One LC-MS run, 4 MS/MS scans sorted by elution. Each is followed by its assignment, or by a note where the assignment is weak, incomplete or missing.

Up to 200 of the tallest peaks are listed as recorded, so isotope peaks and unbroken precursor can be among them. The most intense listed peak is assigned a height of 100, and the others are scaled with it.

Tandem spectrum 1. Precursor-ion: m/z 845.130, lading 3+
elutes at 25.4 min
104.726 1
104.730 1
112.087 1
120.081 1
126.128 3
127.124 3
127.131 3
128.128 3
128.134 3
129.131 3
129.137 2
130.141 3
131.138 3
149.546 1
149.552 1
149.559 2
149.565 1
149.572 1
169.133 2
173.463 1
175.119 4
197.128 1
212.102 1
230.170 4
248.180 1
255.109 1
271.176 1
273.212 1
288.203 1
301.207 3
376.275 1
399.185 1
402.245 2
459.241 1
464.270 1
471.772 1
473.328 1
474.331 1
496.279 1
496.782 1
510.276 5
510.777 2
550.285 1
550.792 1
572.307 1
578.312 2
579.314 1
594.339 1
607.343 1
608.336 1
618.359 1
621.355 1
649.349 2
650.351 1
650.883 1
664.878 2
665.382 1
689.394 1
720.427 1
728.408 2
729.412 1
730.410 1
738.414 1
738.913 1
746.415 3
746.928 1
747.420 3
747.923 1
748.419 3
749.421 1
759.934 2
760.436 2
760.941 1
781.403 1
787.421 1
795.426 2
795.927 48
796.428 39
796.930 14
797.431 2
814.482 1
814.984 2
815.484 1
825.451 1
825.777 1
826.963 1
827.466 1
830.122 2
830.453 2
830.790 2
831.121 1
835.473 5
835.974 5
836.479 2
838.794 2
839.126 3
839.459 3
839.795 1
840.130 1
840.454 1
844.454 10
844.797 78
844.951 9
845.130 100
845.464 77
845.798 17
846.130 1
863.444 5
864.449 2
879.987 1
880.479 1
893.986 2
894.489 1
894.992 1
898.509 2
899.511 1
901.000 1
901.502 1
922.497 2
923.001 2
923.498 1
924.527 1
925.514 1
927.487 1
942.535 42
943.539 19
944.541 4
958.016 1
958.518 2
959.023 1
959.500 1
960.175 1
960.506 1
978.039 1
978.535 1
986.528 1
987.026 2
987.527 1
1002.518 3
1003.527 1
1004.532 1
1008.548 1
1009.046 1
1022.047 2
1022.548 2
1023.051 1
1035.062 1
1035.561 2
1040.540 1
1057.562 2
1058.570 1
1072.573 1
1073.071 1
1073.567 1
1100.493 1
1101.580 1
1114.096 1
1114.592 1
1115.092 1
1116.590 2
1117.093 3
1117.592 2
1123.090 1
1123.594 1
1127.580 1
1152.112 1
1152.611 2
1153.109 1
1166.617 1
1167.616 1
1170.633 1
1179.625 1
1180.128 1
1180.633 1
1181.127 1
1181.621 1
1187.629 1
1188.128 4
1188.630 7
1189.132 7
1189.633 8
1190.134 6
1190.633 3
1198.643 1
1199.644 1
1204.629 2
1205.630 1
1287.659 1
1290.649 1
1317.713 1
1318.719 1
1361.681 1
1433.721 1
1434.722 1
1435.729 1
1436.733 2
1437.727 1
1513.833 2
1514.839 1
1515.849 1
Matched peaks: 845.13 p³⁺ isotope, 844.80 p³⁺, 845.46 p³⁺ 2nd isotope, 795.93 b12²⁺, 942.54 y10, 796.43 b12²⁺ isotope, 943.54 y10 isotope, 845.80 p³⁺ 3rd isotope, 796.93 b12²⁺ 2nd isotope, 863.44 b6, 835.97 y16²⁺ isotope, 510.28 b7²⁺, 835.47 y16²⁺, 944.54 y10 2nd isotope, 230.17 whole tag, 175.12 y1, 127.13 reporter, 1002.52 b7-NH3, 839.46 p-H2O³⁺ 2nd isotope, 748.42 b5, 127.12 reporter, 126.13 reporter, 128.13 reporter, 128.13 reporter, 746.42 y8, 839.13 p-H2O³⁺ isotope, 301.21 b1, 129.13 reporter, 747.42 y8 isotope, 130.14 reporter, 131.14 reporter, 649.35 b4, 836.48 y16²⁺ 2nd isotope, 129.14 reporter, 864.45 b6 isotope, 728.41 y8-H2O, 1204.63 y12, 1116.59 b8, 510.78 b7²⁺ isotope, 958.52 b16²⁺ isotope, 893.99 b14²⁺, 797.43 b12²⁺ 3rd isotope, 1057.56 y11, 922.50 b15²⁺, 1513.83 y15, 838.79 p-H2O³⁺, 578.31 b3, 1035.56 y20²⁺ isotope, 1022.55 b18²⁺ isotope, 1022.05 b18²⁺, 987.03 b17²⁺ isotope, 664.88 b10²⁺, 923.00 b15²⁺ isotope, 1117.59 b8 isotope, 169.13 internal PV-CO, 738.41 b11²⁺, 925.51 y10-NH3, 986.53 b17²⁺, 1003.53 b7-NH3 isotope, 894.49 b14²⁺ isotope, 273.21 a1, 1514.84 y15 isotope, 958.02 b16²⁺, 464.27 b2, 1205.63 y12 isotope, 839.80 p-H2O³⁺ 3rd isotope, 924.53 y10-H2O, 1198.64 b9-NH3, 738.91 b11²⁺ isotope, 1072.57 b19²⁺, 608.34 b9²⁺, 618.36 y6, 197.13 internal PV, 1058.57 y11 isotope, 1114.59 b20-H2O²⁺ isotope, 923.50 b15²⁺ 2nd isotope, 1035.06 y20²⁺, 1123.59 b20²⁺ isotope, 987.53 b17²⁺ 2nd isotope, 1317.71 y13, 730.41 b5-H2O, 1179.63 b21²⁺, 1023.05 b18²⁺ 2nd isotope, 1073.57 b19²⁺ 2nd isotope, 1180.63 b21²⁺ 2nd isotope, 120.08 Imm-F, 894.99 b14²⁺ 2nd isotope, 729.41 y8-H2O isotope, 749.42 b5 isotope, 959.02 b16²⁺ 2nd isotope, 665.38 b10²⁺ isotope, 1180.13 b21²⁺ isotope, 787.42 b12-NH3²⁺, 1123.09 b20²⁺, 550.29 b8-NH3²⁺, 978.54 y19²⁺ isotope, 271.18 y2-NH3, 826.96 y16-NH3²⁺, 1073.07 b19²⁺ isotope, 978.04 y19²⁺, 720.43 a5, 1114.10 b20-H2O²⁺, 288.20 y2, 1199.64 b9-NH3 isotope, 1181.13 b21²⁺ 3rd isotope, 827.47 y16-NH3²⁺ isotope, 1115.09 b20-H2O²⁺ 2nd isotope, 1515.85 y15 2nd isotope, 689.39 y7, 112.09 Imm-R-NH3, 650.35 b4 isotope, 579.31 b3 isotope, 1318.72 y13 isotope, 1170.63 b21-H2O²⁺, 572.31 internal PVIFD, 1040.54 y11-NH3, 1004.53 b7-NH3 2nd isotope, 550.79 b8-NH3²⁺ isotope, 621.36 a4, 471.77 y10²⁺
Shortlist:
1. [TMT6plex]-AYNAVDRPVIFDPVGAGATTIR with an M+1 precursor | 0.99
Monoisotopic mass: 2531.3699 Da
Protein: Thiamine biosynthetic bifunctional enzyme-like protein (CTHT_0024040, G0S545)

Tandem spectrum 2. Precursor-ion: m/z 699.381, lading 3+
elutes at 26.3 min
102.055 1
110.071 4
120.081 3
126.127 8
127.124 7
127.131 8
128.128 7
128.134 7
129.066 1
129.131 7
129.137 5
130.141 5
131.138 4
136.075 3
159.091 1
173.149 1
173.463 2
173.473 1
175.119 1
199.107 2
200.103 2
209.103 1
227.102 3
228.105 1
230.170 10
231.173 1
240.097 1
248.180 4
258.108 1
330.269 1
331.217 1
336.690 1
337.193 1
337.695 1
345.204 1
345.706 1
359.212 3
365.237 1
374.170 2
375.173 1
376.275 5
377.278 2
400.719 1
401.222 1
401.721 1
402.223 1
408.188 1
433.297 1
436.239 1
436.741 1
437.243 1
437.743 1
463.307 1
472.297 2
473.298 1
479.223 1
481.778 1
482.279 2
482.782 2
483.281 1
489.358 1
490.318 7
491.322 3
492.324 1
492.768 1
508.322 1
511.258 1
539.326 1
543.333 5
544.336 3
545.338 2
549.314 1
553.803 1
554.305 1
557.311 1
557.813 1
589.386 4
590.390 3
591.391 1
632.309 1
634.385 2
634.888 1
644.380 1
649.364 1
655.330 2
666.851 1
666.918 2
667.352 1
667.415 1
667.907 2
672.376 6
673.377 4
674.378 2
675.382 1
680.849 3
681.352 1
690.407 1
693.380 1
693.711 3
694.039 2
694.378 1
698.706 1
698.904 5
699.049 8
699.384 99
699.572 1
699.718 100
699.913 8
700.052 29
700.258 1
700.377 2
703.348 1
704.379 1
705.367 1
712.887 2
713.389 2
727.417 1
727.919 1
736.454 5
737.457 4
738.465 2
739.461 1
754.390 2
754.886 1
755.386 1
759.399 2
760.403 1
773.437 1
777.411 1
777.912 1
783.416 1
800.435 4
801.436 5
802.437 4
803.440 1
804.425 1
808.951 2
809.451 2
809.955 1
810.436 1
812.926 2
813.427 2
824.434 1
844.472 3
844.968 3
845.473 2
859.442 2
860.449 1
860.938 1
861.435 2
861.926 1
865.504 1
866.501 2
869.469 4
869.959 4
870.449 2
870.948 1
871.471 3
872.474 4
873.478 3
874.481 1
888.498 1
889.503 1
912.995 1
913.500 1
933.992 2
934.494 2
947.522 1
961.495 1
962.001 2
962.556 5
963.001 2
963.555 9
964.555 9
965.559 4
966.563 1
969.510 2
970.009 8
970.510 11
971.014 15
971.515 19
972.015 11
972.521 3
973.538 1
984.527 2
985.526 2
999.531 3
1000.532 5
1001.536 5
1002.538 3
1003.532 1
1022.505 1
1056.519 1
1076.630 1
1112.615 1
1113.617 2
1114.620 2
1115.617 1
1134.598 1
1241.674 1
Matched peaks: 699.72 p³⁺ isotope, 699.38 p³⁺, 700.05 p³⁺ 2nd isotope, 230.17 whole tag, 127.13 reporter, 126.13 reporter, 127.12 reporter, 128.13 reporter, 128.13 reporter, 129.13 reporter, 490.32 y2, 672.38 b4, 376.28 y1, 130.14 reporter, 129.14 reporter, 543.33 b3, 736.45 y4, 673.38 b4 isotope, 131.14 reporter, 800.44 b5, 589.39 y3, 869.47 y13²⁺, 737.46 y4 isotope, 491.32 y2 isotope, 999.53 b7, 359.21 b1, 544.34 b3 isotope, 693.71 p-NH3³⁺, 590.39 y3 isotope, 871.47 b6, 120.08 Imm-F, 472.30 b2, 712.89 y10²⁺, 674.38 b4 2nd isotope, 984.53 y6, 812.93 y12²⁺, 738.47 y4 2nd isotope, 870.45 y5-NH3, 713.39 y10²⁺ isotope, 813.43 y12²⁺ isotope, 985.53 y6 isotope, 377.28 y1 isotope, 545.34 b3 2nd isotope, 492.32 y2 2nd isotope, 693.38 p-H2O³⁺, 1112.62 b8, 331.22 a1, 591.39 y3 2nd isotope, 473.30 b2 isotope, 231.17 whole tag isotope, 675.38 b4 3rd isotope, 704.38 y10-NH3²⁺, 492.77 y6²⁺, 102.06 Imm-E, 777.91 y11²⁺ isotope, 644.38 a4, 549.31 y7²⁺, 777.41 y11²⁺
Shortlist:
1. [TMT6plex]-ELAEQAQLPEFVNK[TMT6plex] + a sodium ion in place of a proton (+21.982 Da) (site open) | 0.90
Protein: Citrate synthase (CTHT_0010810, G0S0Q0)

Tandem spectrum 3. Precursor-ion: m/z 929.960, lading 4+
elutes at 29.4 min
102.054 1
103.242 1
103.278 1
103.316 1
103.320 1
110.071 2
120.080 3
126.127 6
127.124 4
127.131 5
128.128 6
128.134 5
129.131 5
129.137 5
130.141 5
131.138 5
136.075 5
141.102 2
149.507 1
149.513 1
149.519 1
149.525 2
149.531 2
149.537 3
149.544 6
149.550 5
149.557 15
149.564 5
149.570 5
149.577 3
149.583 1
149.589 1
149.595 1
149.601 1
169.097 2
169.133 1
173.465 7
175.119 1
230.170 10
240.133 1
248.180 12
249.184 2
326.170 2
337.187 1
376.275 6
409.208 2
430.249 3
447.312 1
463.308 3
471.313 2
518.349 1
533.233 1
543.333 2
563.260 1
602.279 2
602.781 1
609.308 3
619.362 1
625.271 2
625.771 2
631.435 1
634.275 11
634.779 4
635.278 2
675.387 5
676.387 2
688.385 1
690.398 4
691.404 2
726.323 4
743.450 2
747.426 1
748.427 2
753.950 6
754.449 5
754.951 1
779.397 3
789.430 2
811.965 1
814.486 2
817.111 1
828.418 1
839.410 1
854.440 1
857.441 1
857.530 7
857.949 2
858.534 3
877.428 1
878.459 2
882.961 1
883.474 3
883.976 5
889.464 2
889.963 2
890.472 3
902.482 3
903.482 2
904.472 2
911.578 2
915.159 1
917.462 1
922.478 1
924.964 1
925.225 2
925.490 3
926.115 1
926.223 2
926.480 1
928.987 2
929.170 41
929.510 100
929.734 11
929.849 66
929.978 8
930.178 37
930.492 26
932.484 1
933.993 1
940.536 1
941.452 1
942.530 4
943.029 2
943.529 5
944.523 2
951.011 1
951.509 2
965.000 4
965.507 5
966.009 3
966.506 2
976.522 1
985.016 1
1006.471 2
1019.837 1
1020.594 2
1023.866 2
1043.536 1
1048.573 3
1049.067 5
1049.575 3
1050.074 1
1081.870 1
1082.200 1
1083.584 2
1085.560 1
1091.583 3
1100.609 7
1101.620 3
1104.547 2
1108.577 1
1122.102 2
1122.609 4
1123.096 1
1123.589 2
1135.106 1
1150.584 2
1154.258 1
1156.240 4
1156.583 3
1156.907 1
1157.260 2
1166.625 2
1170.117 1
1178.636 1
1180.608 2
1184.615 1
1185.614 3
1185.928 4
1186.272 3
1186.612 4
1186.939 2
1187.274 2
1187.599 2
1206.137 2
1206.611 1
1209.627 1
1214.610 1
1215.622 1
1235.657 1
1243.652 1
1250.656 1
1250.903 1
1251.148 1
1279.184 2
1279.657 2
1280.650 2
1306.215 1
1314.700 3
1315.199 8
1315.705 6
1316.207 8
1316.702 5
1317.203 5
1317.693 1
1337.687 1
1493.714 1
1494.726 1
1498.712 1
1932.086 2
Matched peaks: 230.17 whole tag, 1100.61 y8, 128.13 reporter, 376.28 y1, 126.13 reporter, 131.14 reporter, 129.13 reporter, 127.13 reporter, 675.39 y4, 130.14 reporter, 128.13 reporter, 129.14 reporter, 136.08 Imm-Y, 127.12 reporter, 609.31 b3, 463.31 y2, 890.47 y6, 1101.62 y8 isotope, 789.43 y5, 676.39 y4 isotope, 1006.47 b7, 1083.58 y8-NH3, 1494.73 b11 isotope, 1493.71 b11, 924.96 p-H2O⁴⁺, 877.43 b6, 102.05 Imm-E
Shortlist:
1. [TMT6plex]-TDYPGNENM[Oxidation]IIPLDTYPGNTYPLTNPDSK[TMT6plex] with an M+2 precursor | 0.65
2. [TMT6plex]-TDYPGNENM[Oxidation]IIPLDTYPGN[Deamidated]TYPLTNPDSK[TMT6plex] with an M+1 precursor | 0.20
Protein: Uncharacterized protein (CTHT_0009310, G0S0A3)

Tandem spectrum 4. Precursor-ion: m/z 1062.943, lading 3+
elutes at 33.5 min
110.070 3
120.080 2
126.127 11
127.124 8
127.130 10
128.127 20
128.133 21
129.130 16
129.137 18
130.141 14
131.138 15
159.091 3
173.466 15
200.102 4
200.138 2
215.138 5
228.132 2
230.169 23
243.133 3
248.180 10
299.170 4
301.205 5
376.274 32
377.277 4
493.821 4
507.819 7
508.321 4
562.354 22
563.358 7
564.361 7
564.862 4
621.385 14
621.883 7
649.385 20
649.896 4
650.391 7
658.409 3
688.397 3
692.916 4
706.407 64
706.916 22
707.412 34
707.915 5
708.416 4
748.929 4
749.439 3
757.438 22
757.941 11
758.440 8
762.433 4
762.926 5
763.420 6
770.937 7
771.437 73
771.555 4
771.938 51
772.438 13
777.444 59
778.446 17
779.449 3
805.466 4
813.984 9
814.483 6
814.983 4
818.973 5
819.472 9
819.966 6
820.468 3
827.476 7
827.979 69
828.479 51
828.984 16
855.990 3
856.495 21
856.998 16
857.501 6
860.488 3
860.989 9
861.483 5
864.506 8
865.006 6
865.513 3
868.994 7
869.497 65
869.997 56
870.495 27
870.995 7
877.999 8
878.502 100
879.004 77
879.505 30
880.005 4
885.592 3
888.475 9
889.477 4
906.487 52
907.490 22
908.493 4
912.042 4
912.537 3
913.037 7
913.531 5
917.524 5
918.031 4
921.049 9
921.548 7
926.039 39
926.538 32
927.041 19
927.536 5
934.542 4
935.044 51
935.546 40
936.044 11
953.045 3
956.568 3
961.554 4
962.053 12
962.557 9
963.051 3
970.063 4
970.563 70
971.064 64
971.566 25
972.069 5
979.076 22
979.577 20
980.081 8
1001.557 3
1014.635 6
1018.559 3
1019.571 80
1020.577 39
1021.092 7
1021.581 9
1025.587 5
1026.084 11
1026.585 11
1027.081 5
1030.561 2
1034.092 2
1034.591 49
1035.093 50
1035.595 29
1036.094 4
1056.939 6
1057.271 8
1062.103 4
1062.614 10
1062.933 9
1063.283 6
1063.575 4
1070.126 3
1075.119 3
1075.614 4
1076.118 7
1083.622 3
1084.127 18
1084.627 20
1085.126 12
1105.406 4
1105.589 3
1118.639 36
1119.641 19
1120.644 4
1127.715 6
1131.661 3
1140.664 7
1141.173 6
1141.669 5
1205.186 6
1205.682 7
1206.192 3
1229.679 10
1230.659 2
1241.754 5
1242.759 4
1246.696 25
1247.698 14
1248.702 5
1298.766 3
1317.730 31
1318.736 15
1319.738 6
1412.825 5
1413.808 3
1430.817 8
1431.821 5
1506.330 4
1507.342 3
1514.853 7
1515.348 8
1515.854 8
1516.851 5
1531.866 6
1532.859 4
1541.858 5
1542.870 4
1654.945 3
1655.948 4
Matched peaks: 878.50 b12²⁺, 1019.57 y7, 879.00 b12²⁺ isotope, 771.44 b10²⁺, 970.56 b14²⁺, 827.98 b11²⁺, 869.50 b12-H2O²⁺, 706.41 y4, 971.06 b14²⁺ isotope, 777.44 y5, 870.00 b12-H2O²⁺ isotope, 906.49 y6, 935.04 b13²⁺, 771.94 b10²⁺ isotope, 828.48 b11²⁺ isotope, 1035.09 b15²⁺ isotope, 1034.59 b15²⁺, 935.55 b13²⁺ isotope, 1020.58 y7 isotope, 926.04 b13-H2O²⁺, 1118.64 y8, 707.41 y4 isotope, 926.54 b13-H2O²⁺ isotope, 376.27 y1, 1317.73 y10, 879.51 b12²⁺ 2nd isotope, 1035.60 b15²⁺ 2nd isotope, 870.50 b12-H2O²⁺ 2nd isotope, 1246.70 y9, 971.57 b14²⁺ 2nd isotope, 230.17 whole tag, 907.49 y6 isotope, 562.35 y2, 128.13 reporter, 1084.63 b16²⁺ isotope, 649.39 y3, 128.13 reporter, 927.04 b13-H2O²⁺ 2nd isotope, 1119.64 y8 isotope, 1084.13 b16²⁺, 129.14 reporter, 778.45 y5 isotope, 129.13 reporter, 828.98 b11²⁺ 2nd isotope, 131.14 reporter, 1318.74 y10 isotope, 1247.70 y9 isotope, 130.14 reporter, 621.39 b7²⁺, 772.44 b10²⁺ 2nd isotope, 962.05 b14-NH3²⁺, 1085.13 b16²⁺ 2nd isotope, 1026.59 b15-NH3²⁺ isotope, 1026.08 b15-NH3²⁺, 126.13 reporter, 936.04 b13²⁺ 2nd isotope, 127.13 reporter, 1229.68 y9-NH3, 1062.61 p³⁺, 1021.58 y7 2nd isotope, 888.48 y6-H2O, 819.47 b11-NH3²⁺, 962.56 b14-NH3²⁺ isotope, 1430.82 y11, 127.12 reporter, 1057.27 p-NH3³⁺ isotope, 507.82 b5²⁺, 621.88 b7²⁺ isotope, 1205.68 b18²⁺ isotope, 563.36 y2 isotope, 1076.12 b16-H2O²⁺ 2nd isotope, 1140.66 b17²⁺, 871.00 b12-H2O²⁺ 3rd isotope, 650.39 y3 isotope, 1205.19 b18²⁺, 1531.87 y12, 1056.94 p-NH3³⁺, 1127.72 b6, 1141.17 b17²⁺ isotope, 1014.64 b5, 1319.74 y10 2nd isotope, 1241.75 b7, 301.21 b1, 1141.67 b17²⁺ 2nd isotope, 1431.82 y11 isotope, 762.93 b10-NH3²⁺, 972.07 b14²⁺ 3rd isotope, 927.54 b13-H2O²⁺ 3rd isotope, 1025.59 b15-H2O²⁺, 1541.86 b10, 1412.83 b9, 215.14 internal LT, 818.97 b11-H2O²⁺, 1248.70 y9 2nd isotope, 1027.08 b15-NH3²⁺ 2nd isotope, 1542.87 b10 isotope, 1075.61 b16-H2O²⁺ isotope, 762.43 b10-H2O²⁺, 1532.86 y12 isotope, 708.42 y4 2nd isotope, 377.28 y1 isotope, 1120.64 y8 2nd isotope, 880.01 b12²⁺ 3rd isotope, 961.55 b14-H2O²⁺, 1036.09 b15²⁺ 3rd isotope, 508.32 b5²⁺ isotope, 771.56 b3, 1242.76 b7 isotope, 1655.95 b11 isotope, 649.90 b8²⁺, 200.10 internal AQ, 908.49 y6 2nd isotope, 889.48 y6-H2O isotope, 299.17 internal AQV, 1001.56 y7-H2O, 1654.95 b11, 885.59 b4, 1075.12 b16-H2O²⁺, 963.05 b14-NH3²⁺ 2nd isotope, 1131.66 b17-H2O²⁺, 159.09 Imm-W, 1206.19 b18²⁺ 2nd isotope, 243.13 internal EL, 779.45 y5 2nd isotope, 688.40 y4-H2O, 228.13 internal LN, 200.14 internal LN-CO
Shortlist:
1. [TMT6plex]-ALK[TMT6plex]NELNGNELTLAQVLEAGSWK[TMT6plex] with an M+1 precursor | 0.99
Monoisotopic mass: 3184.8064 Da
Protein: Uracil catabolism protein (CTHT_0027580, G0S764)

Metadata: In terms of species, the sample is from Thermochaetoides thermophila. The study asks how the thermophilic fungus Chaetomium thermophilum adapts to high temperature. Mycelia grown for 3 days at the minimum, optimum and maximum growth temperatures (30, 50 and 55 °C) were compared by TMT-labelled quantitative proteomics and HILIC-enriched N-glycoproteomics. Conditions of this sample: strain: CGMCC 3.17990; material: mycelium; medium: CCM medium; time: 3 days growth; temperature: 30, 50 and 55 °C mixed in one TMT set; fraction: 15. Proteins were subjected to digestion with trypsin. The measurements used Q Exactive Plus as the mass spectrometer and HCD for fragmentation.